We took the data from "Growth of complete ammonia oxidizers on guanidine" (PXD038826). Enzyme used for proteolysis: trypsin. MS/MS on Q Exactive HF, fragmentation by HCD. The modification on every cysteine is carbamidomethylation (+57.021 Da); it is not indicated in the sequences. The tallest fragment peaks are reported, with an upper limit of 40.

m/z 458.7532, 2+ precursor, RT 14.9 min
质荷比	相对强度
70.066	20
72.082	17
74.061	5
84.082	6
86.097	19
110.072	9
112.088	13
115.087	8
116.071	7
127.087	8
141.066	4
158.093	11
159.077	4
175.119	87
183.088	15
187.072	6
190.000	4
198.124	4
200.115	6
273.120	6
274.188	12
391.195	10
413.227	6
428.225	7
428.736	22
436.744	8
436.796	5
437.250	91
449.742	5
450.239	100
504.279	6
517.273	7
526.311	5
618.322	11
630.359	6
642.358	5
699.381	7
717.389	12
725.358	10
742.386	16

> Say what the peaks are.
450.239: prec-NH3++
175.119: y1
86.097: imm L/I
72.082: imm V
742.386: b6
112.088: imm R-NH3
717.389: y6
158.093: y1-NH3
618.322: y5
391.195: y3
725.358: b6-NH3
699.381: y6-H2O
200.115: b1
273.120: y2-NH3
504.279: y4
413.227: b3
526.311: b4
74.061: imm T

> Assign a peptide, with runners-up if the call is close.
(carb)-RVNITDR
Match probability: 0.90
Alternatives: -